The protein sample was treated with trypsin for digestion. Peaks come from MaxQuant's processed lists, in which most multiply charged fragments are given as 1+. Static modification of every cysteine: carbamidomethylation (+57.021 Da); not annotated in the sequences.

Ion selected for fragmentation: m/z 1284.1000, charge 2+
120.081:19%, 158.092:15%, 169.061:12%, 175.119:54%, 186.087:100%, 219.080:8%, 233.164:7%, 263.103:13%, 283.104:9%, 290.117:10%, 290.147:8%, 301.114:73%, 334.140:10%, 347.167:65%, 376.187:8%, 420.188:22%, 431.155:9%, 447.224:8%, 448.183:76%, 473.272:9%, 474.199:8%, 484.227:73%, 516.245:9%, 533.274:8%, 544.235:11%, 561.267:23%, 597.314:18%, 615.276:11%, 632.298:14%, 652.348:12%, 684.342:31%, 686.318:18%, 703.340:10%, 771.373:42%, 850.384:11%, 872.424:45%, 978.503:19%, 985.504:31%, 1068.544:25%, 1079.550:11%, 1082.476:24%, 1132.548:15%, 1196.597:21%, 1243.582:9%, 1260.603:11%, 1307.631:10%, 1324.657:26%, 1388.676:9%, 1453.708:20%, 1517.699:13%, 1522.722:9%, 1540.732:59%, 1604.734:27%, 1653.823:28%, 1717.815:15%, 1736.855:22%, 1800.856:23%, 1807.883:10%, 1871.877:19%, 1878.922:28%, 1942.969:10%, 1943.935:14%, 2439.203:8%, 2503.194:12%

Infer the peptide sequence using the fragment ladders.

Precursor neutral mass is 2566.185 Da (m/z 1284.1000, charge state 2+).

The y ladder begins at 19.018 (water plus a proton) and is read from the C-terminus:
y1 175.119: +156.101 = R
y2 290.147: +115.028 = D
y3 347.167: +57.020 = G
y4 484.227: +137.060 = H
y5 597.314: +113.087 = L/I
y6 684.342: +87.028 = S
y7 771.373: +87.031 = S
y8 872.424: +101.051 = T
y9 985.504: +113.080 = L/I
y10 1132.548: +147.044 = M(+15.99)
y11 1260.603: +128.055 = Q
y12 1388.676: +128.073 = Q
y13 1517.699: +129.023 = E
y14 1604.734: +87.035 = S
y15 1717.815: +113.081 = L/I
Whole peptide (MH+) minus the last y ion: 849.38 = a gap, not read here

Series: b; read from: N-terminus; start: a proton (1.007):
b2 186.087: +185.080 = a gap that may be A + N, or G + Q (this step gives no order)
b3 301.114: +115.027 = D
b4 448.183: +147.069 = F
b5 561.267: +113.084 = L/I
b6 632.298: +71.031 = A
b7 703.340: +71.042 = A
b8 850.384: +147.044 = M(+15.99)

Together the steps give (185.080 Da)DFLAAM(+15.99)LSEQQM(+15.99)LTSSLHGDR, with each open stretch written as its mass. L = Leu or Ile.

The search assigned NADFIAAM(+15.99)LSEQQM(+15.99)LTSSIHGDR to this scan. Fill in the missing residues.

The gap of 185.080 is NA, calculated 185.080.
Peptide mass: 2566.179 Da (calculated).

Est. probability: 0.99
Identified fragments: 120.081 = F immonium, 158.092 = a2, 169.061 = b2-NH3, 175.119 = y1, 186.087 = b2, 219.080 = int. AM(+15.99), 263.103 = int. DF, 283.104 = b3-H2O, 290.117 = int. AAM(+15.99), 290.147 = y2, 301.114 = b3, 334.140 = int. ADF, 347.167 = y3, 376.187 = int. DFI, 420.188 = a4, 431.155 = b4-NH3, 447.224 = int. ADFI, 448.183 = b4, 484.227 = y4, 533.274 = a5, 544.235 = b5-NH3, 561.267 = b5, 597.314 = y5, 615.276 = b6-NH3, 632.298 = b6, 684.342 = y6, 686.318 = b7-NH3, 703.340 = b7, 771.373 = y7, 850.384 = b8, 872.424 = y8, 985.504 = y9, 1068.544 = y10-CH4SO, 1132.548 = y10, 1196.597 = y11-CH4SO, 1243.582 = y11-NH3, 1260.603 = y11, 1324.657 = y12-CH4SO, 1388.676 = y12, 1453.708 = y13-CH4SO, 1517.699 = y13, 1540.732 = y14-CH4SO, 1604.734 = y14, 1653.823 = y15-CH4SO, 1717.815 = y15, 1800.856 = y16-CH4SO